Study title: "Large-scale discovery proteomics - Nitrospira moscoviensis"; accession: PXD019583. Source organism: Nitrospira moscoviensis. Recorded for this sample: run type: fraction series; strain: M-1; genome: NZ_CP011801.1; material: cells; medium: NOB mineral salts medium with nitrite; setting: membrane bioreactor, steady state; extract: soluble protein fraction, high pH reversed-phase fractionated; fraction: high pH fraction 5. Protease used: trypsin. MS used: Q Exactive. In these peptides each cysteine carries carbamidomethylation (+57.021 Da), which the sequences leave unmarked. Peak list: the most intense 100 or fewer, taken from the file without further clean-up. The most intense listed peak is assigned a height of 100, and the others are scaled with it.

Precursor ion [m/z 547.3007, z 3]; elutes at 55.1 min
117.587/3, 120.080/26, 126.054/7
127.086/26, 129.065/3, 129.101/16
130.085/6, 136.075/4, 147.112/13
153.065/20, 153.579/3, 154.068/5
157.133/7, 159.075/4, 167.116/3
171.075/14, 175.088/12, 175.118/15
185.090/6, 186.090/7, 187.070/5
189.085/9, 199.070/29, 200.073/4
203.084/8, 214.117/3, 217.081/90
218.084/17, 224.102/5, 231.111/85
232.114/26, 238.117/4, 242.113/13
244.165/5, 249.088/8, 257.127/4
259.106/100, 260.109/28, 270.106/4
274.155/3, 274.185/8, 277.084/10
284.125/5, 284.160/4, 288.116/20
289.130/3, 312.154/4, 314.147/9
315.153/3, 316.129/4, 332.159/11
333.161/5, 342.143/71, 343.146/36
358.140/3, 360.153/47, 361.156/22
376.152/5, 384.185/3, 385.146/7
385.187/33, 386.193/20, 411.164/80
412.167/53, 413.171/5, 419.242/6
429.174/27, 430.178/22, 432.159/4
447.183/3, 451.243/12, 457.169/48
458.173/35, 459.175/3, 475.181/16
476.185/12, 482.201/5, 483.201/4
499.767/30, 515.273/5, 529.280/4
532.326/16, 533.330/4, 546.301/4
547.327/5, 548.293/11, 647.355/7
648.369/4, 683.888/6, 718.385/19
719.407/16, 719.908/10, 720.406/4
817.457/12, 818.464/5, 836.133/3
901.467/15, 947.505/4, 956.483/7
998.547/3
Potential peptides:
  AMAAQALRVPIDEVR (0.90)
Mods: none; Formula: C70H122N22O21S; Calculated mass: 1638.8876 Da; Precursor mass error: -4.4 ppm; Share of listed intensity explained: 5%; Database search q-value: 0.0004; Protein: Uncharacterized protein (NITMOv2_3356, A0A0K2GFL3); Residues: 122-136; Species: Nitrospira moscoviensis; Neutral mass: 1638.880 Da; Order taken from the database: A1-M2, Q5-E13
Matched peaks: 719.407 (y13^2) | 175.118 (y1) | 175.088 (a2) | 719.908 (y13^2 M+1) | 203.084 (b2) | 274.185 (y2) | 683.888 (y12^2) | 648.369 (y11^2) | 720.406 (y13^2 M+2)
Probable co-eluting peptide: M[+15.9949]EVADILMR (2+, m/z 547.27): 277.084 (b2) | 376.152 (b3) | 419.242 (y3) | 532.326 (y4) | 718.385 (y6) | 817.457 (y7)